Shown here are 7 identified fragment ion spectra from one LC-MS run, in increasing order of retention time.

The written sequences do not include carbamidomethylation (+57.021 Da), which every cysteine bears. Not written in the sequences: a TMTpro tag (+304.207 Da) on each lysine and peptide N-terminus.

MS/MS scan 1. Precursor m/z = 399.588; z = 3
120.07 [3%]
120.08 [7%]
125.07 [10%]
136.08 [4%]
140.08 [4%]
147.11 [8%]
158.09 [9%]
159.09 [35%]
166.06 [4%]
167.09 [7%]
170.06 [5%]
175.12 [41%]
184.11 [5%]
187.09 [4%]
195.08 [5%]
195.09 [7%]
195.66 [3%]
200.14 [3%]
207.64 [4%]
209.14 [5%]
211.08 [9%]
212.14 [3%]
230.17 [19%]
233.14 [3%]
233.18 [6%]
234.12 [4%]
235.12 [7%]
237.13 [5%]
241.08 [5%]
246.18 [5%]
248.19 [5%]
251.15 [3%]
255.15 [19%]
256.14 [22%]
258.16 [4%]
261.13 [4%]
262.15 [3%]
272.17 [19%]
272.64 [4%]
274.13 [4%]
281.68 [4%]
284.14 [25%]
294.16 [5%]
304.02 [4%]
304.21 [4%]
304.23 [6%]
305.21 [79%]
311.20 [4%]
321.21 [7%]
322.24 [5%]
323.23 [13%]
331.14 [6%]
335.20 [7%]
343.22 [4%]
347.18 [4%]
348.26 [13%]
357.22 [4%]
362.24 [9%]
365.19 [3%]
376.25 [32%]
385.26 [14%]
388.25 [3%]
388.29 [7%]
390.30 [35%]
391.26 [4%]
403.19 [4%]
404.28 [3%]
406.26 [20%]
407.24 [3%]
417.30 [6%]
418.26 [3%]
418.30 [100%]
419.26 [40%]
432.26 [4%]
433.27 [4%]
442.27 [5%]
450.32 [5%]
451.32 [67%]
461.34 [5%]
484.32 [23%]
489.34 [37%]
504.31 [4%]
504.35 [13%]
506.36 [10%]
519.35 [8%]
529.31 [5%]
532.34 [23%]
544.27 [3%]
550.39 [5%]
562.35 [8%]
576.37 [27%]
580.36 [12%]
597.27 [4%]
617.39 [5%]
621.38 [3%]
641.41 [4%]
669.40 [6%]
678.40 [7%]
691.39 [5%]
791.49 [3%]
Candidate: TLGHVIPR [0.99]
Cleavages seen: 7 of 7 | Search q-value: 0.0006
Marked peaks: {"305.21": "tag ion", "175.12": "y1", "576.37": "b3", "484.32": "y4", "406.26": "b1", "272.17": "y2", "255.15": "y2-NH3", "385.26": "y3", "158.09": "y1-NH3", "519.35": "b2", "678.40": "y6", "311.20": "y5^2", "357.22": "b4^2", "791.49": "y7", "621.38": "y5"}

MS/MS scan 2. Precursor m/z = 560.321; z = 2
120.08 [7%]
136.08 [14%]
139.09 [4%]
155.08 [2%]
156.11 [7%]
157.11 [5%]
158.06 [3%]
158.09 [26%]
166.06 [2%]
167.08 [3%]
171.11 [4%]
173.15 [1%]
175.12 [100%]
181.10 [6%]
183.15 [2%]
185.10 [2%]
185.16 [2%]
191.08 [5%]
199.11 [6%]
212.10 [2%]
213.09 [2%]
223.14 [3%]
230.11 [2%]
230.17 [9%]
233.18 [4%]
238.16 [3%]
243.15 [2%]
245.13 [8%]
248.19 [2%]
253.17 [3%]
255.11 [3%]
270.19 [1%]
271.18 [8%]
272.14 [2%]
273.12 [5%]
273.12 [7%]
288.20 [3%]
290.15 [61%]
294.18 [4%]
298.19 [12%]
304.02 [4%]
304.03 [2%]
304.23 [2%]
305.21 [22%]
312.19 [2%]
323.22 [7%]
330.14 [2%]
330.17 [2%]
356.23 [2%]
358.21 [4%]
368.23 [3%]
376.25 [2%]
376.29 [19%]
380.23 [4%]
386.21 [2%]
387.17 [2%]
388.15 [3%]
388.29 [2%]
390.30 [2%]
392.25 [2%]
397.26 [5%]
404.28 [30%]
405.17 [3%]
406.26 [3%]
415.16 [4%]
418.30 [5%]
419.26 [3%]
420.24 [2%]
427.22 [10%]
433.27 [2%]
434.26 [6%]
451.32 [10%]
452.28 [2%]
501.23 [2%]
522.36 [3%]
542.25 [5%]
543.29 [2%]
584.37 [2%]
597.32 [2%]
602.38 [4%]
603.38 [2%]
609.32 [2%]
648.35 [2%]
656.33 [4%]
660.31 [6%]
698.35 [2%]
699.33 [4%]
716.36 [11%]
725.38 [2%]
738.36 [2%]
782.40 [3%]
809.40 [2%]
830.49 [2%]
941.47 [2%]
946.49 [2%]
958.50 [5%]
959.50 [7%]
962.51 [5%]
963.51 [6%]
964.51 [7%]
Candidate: VPTLDDR [0.95]
Cleavages seen: 5 of 6 | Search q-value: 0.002
Marked peaks: {"175.12": "y1", "290.15": "y2", "404.28": "b1", "158.09": "y1-NH3", "305.21": "tag ion", "376.29": "a1", "716.36": "y6", "427.22": "internal PTLD", "199.11": "internal PT", "181.10": "internal PT-H2O", "273.12": "y2-NH3", "542.25": "internal PTLDD", "157.11": "y1-H2O", "294.18": "internal PTL-H2O", "699.33": "y6-NH3", "602.38": "b3", "171.11": "internal PT-CO", "388.15": "y3-NH3", "405.17": "y3", "501.23": "y4-NH3", "387.17": "y3-H2O", "698.35": "y6-H2O", "330.17": "internal TLD", "312.19": "internal PTL", "272.14": "y2-H2O", "830.49": "b5", "584.37": "b3-H2O"}

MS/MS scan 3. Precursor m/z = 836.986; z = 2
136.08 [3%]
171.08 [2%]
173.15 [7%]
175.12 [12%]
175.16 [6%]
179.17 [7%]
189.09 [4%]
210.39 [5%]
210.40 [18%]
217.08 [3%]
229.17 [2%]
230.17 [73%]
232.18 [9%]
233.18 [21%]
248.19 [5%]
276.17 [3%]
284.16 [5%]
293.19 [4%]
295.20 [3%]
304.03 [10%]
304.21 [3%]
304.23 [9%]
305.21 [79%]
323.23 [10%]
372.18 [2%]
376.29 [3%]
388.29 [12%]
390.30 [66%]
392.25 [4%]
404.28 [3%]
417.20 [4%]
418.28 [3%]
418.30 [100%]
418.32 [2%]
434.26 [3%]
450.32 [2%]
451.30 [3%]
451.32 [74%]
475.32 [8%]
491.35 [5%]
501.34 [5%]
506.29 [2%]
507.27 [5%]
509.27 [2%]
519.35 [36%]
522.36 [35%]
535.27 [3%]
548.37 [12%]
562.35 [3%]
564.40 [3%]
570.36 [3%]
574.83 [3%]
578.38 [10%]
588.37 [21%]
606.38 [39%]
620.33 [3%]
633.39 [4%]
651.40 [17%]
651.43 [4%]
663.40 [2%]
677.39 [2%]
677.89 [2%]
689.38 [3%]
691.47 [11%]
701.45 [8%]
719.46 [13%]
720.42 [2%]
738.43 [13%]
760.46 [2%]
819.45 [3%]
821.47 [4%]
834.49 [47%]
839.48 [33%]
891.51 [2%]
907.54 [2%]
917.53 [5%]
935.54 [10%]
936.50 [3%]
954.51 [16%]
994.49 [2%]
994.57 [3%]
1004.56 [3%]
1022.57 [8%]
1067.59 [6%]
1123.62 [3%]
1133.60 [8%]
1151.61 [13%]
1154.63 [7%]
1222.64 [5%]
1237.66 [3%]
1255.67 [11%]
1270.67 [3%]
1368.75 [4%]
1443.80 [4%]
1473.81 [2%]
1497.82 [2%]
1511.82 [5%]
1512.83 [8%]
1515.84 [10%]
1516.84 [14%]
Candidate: ITSIDTSEAK [0.99]
Cleavages seen: 9 of 9 | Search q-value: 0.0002 | Protein match: Xanthine dehydrogenase/oxidase (Xdh, P22985)
Marked peaks: {"418.30": "b1", "305.21": "tag ion", "451.32": "y1", "390.30": "a1", "834.49": "b5", "606.38": "b3", "519.35": "b2", "522.36": "y2", "839.48": "y5", "588.37": "b3-H2O", "651.40": "y3", "954.51": "y6", "738.43": "y4", "1151.61": "b8", "719.46": "b4", "1255.67": "y9", "691.47": "a4", "935.54": "b6", "578.38": "a3", "1133.60": "b8-H2O", "701.45": "b4-H2O", "1022.57": "b7", "1154.63": "y8", "1067.59": "y7", "917.53": "b6-H2O", "501.34": "b2-H2O", "1222.64": "b9", "491.35": "a2", "417.20": "internal TSID", "633.39": "y3-H2O", "189.09": "internal TS", "821.47": "y5-H2O", "994.57": "a7", "1004.56": "b7-H2O", "1123.62": "a8", "1237.66": "y9-H2O", "936.50": "y6-H2O", "217.08": "internal DT", "171.08": "internal TS-H2O", "907.54": "a6", "720.42": "y4-H2O"}

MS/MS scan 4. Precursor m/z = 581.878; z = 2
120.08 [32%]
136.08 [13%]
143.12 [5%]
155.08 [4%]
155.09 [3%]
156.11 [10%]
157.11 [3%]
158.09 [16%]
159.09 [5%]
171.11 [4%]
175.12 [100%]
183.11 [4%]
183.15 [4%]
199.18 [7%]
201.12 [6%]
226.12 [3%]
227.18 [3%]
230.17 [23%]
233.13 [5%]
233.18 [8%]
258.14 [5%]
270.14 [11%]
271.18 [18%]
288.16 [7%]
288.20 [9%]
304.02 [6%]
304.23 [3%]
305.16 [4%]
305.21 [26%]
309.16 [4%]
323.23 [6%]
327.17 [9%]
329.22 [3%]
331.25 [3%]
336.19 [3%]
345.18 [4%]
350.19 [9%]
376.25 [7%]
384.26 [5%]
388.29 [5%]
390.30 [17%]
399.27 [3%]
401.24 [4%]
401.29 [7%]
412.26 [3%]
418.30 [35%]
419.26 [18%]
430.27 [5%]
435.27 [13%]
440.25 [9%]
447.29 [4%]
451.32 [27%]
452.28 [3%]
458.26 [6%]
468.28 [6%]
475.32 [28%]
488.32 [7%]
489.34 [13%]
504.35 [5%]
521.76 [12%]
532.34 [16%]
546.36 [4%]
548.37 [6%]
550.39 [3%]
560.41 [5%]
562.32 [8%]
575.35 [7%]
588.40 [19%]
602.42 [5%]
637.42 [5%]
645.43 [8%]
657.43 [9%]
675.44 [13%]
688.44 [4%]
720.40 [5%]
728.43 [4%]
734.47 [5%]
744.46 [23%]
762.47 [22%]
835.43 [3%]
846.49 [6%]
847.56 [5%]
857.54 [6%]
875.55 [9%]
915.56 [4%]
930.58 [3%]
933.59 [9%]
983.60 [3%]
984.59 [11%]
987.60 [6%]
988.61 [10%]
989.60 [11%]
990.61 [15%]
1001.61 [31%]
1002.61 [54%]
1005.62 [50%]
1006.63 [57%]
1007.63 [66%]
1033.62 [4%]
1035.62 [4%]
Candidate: LGISSLIR [0.99]
Cleavages seen: 7 of 7 | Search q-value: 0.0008 | Protein match: Glycogen debranching enzyme (Agl, A6HVA9)
Marked peaks: {"175.12": "y1", "418.30": "b1", "475.32": "b2", "305.21": "tag ion", "744.46": "b5-H2O", "762.47": "b5", "588.40": "b3", "271.18": "y2-NH3", "390.30": "a1", "158.09": "y1-NH3", "675.44": "b4", "270.14": "internal ISS-H2O", "875.55": "b6", "288.20": "y2", "657.43": "b4-H2O", "288.16": "internal ISS", "575.35": "y5", "401.29": "y3", "488.32": "y4", "857.54": "b6-H2O", "384.26": "y3-NH3", "847.56": "a6", "560.41": "a3", "258.14": "internal GIS", "734.47": "a5", "345.18": "internal GISS", "728.43": "y7-NH3", "401.24": "internal ISSL", "688.44": "y6", "157.11": "y1-H2O"}
Likely co-fragmented peptide: NLLHQDAVDLFR [z=3] - y3 435.27, b2 532.34, b3 645.43, y6 720.40, y7 835.43

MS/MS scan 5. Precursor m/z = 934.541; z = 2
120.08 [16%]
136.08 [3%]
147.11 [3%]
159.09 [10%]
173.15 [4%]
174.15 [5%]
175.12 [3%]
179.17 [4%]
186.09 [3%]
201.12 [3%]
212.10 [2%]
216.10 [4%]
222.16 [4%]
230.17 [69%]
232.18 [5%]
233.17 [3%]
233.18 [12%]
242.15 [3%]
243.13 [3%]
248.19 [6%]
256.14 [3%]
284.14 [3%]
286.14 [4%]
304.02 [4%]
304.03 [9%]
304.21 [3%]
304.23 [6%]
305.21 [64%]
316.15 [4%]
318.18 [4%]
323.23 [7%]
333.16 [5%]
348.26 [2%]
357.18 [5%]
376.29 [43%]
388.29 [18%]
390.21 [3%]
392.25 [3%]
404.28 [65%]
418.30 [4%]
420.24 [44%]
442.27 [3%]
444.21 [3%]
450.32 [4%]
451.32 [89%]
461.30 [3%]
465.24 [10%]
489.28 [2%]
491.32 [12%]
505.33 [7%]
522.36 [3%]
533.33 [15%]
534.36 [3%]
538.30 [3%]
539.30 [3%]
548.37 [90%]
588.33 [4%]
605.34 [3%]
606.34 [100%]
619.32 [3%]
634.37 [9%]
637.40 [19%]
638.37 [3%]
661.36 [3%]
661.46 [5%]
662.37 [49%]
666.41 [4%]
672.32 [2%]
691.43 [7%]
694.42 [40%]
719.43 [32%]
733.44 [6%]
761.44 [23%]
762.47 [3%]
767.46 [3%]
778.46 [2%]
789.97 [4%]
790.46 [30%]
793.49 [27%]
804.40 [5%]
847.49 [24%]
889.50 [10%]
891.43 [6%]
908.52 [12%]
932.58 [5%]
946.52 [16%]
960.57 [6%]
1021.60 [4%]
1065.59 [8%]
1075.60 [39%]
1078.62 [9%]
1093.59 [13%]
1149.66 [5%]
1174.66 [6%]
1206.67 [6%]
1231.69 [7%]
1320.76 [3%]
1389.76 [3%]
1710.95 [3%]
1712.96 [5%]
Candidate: VSDLAGLDVGWK [0.99]
Cleavages seen: 11 of 11 | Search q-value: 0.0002 | Protein match: Peroxisomal bifunctional enzyme (Ehhadh, P07896)
Marked peaks: {"606.34": "b3", "451.32": "y1", "404.28": "b1", "305.21": "tag ion", "376.29": "a1", "694.42": "y3", "1075.60": "b8", "719.43": "b4", "790.46": "b5", "793.49": "y4", "847.49": "b6", "637.40": "y2", "908.52": "y5", "491.32": "b2", "159.09": "immonium W", "1078.62": "y7", "691.43": "a4", "1231.69": "b10", "1174.66": "b9", "960.57": "b7", "357.18": "internal DLAG", "932.58": "a7", "1149.66": "y8", "1021.60": "y6", "588.33": "b3-H2O", "316.15": "internal SDL", "286.14": "internal GLD", "762.47": "a5", "242.15": "internal LAG"}
Likely co-fragmented peptide: DIEVQGFLIPK [z=2] - b2 533.33, y2 548.37, y3 661.46, b3 662.37, b4 761.44, b5 889.50, b6 946.52, b7 1093.59, b8 1206.67

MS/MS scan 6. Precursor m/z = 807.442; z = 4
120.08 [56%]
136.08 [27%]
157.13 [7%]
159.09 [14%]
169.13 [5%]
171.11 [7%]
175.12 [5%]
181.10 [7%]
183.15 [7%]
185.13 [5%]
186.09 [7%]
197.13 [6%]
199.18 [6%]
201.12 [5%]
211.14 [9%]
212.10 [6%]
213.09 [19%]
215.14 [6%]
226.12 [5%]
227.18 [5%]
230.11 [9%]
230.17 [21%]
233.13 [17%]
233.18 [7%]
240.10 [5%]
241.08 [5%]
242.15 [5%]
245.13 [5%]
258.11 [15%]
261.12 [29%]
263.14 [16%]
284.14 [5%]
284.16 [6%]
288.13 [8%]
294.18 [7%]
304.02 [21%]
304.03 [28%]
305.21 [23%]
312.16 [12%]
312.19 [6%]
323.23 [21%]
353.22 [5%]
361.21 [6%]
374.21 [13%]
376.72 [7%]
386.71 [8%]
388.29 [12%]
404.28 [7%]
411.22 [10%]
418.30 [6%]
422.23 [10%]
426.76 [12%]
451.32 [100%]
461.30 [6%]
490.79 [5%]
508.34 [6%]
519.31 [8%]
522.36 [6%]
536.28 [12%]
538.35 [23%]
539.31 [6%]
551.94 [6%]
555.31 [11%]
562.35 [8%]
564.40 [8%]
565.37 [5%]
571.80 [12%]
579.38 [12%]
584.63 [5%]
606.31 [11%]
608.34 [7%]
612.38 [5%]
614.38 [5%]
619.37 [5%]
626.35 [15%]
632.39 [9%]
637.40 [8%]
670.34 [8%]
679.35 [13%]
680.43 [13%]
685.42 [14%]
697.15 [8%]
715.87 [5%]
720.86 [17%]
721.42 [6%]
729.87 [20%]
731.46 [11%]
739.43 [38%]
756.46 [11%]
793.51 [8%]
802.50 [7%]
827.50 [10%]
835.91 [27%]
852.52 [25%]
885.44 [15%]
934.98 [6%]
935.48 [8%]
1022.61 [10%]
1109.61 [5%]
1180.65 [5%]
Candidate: GIHCAIDASQTPDVVFASILAAFSK [0.99]
Cleavages seen: 15 of 24 | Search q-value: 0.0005 | Protein match: Adenylate kinase 2, mitochondrial (Ak2, P29410)
Marked peaks: {"451.32": "y1", "120.08": "immonium F", "739.43": "y4-NH3", "835.91": "b13^2", "305.21": "tag ion", "538.35": "y2", "729.87": "b11^2", "720.86": "b11-H2O^2", "885.44": "b14^2", "685.42": "y3", "679.35": "b10^2", "312.16": "internal PDV", "536.28": "b7^2", "571.80": "b8^2", "756.46": "y4", "606.31": "b9-H2O^2", "422.23": "b5^2", "827.50": "y5", "411.22": "internal PDVV", "670.34": "b10-H2O^2", "935.48": "b15^2 iso1", "386.71": "b4^2", "934.98": "b15^2", "612.38": "b3"}

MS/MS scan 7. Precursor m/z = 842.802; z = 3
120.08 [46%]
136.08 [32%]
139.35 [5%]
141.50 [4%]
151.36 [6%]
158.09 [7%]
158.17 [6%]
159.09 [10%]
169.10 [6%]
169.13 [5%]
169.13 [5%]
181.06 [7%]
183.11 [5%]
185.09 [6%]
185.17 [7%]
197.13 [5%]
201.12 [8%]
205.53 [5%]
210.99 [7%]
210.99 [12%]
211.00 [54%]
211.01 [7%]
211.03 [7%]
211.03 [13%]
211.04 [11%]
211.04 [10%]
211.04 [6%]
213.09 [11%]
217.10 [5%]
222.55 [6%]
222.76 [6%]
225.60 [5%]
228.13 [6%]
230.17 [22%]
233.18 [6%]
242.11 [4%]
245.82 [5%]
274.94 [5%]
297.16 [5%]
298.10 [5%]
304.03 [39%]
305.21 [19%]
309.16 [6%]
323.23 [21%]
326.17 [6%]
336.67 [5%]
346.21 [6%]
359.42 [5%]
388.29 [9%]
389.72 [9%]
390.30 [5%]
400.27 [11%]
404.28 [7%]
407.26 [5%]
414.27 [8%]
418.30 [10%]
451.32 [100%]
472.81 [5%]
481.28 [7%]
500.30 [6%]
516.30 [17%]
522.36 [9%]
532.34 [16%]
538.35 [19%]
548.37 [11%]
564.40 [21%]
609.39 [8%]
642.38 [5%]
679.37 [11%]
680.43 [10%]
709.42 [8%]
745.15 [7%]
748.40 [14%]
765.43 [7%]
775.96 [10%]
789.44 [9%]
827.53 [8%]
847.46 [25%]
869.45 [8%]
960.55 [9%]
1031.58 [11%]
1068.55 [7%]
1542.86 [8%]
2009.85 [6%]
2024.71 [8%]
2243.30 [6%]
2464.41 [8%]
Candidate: WADAVIAAGGDGTMLLAASK [0.90]
Cleavages seen: 9 of 19 | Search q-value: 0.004 | Protein match: NAD kinase 2, mitochondrial (Nadk2, Q1HCL7)
Marked peaks: {"451.32": "y1", "847.46": "b5", "305.21": "tag ion", "538.35": "y2", "748.40": "b4", "679.37": "y19^3", "1031.58": "b7", "680.43": "y4", "159.09": "immonium W", "960.55": "b6", "609.39": "y3"}

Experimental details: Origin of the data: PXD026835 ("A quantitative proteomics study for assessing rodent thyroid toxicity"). Source species: Rattus norvegicus. Male Wistar rats were fed the direct thyroid toxicant propylthiouracil or the indirect toxicant phenytoin at two doses for 2 or 4 weeks, or 4 weeks plus 2 weeks recovery, with vehicle-diet controls, to study thyroid toxicity by multi-omics. Liver and thyroid proteomes were measured in TMTpro 16-plex mixes, each combining treatment groups, controls and a pooled reference. The runs here are the two fractions of one liver TMT mix. Sample conditions: strain: Wistar (RjHan:WI), male; material: liver; fraction: 1. The proteins were cleaved with trypsin. Acquisition details: instrument Q Exactive HF, fragmentation HCD.